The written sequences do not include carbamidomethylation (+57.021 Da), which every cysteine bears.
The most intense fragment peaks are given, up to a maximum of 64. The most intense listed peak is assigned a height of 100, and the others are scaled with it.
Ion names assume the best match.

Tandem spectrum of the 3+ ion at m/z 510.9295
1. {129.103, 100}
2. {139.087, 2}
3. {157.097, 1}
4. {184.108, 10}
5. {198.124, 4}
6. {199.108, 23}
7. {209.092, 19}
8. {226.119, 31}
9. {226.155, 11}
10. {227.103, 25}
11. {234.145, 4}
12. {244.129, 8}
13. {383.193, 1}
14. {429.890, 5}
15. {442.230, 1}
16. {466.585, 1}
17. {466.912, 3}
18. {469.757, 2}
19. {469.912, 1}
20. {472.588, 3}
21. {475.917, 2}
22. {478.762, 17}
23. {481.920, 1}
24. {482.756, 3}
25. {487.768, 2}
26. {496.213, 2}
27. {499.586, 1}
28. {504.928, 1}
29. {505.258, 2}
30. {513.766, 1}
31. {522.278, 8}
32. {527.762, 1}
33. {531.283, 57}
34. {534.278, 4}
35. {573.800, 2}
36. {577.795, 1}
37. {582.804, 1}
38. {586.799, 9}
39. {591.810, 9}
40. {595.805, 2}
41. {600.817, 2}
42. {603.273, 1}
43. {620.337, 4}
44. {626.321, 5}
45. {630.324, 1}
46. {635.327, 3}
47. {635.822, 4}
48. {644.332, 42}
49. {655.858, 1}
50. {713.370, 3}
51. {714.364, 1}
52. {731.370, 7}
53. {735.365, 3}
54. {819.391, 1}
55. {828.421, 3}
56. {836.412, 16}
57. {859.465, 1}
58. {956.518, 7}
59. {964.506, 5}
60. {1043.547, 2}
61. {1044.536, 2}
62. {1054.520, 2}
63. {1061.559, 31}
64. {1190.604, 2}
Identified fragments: 234.145 (y2 +KS), 620.337 (y5 +RTE), 735.365 (y6 +D), 836.412 (y7 +T), 964.506 (y8 +K), 482.756 (y8++), 1061.559 (y9 +P), 531.283 (y9++), 1190.604 (y10 +E), 595.805 (y10++), 644.332 (y11++ +P), 429.890 (y11+++), 472.588 (y12+++ +K), 244.129 (b2 +DK), 534.278 (b9++), 713.370 (b12++ +TEK), 819.391 (y7-NH3), 1043.547 (y9-H2O), 1044.536 (y9-NH3), 522.278 (y9-H2O++), 586.799 (y10-H2O++), 635.327 (y11-H2O++), 635.822 (y11-NH3++), 226.119 (b2-H2O), 227.103 (b2-NH3), 504.928 (parent-H2O+++), 505.258 (parent-NH3+++), 226.155 (internal KP), 442.230 (internal PKTD)
Interpretation: DKPEPKTDRTEKS, 99%
PTMs: none; Calculated mass: 1529.7686 Da; Explained intensity: 55%; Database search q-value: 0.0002; From protein: Uncharacterized protein LOC113496134 (LOC113496134, A0A7E5VRY9); Position in protein: 806-818; Organism: Trichoplusia ni; Precursor neutral mass: 1529.767 Da; Order not shown by the fragments: T10-E11

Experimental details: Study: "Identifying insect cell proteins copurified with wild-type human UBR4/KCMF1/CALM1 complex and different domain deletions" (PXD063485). The analysed material came from Trichoplusia ni. Conditions of this sample: strain: High Five cells; material: purified recombinant human UBR4/KCMF1/CALM1 complex with copurified insect proteins; extract: HisTrap affinity and size-exclusion purification. Enzyme used for proteolysis: Asp-N. The spectra come from Orbitrap Exploris 480, and fragmentation was by HCD.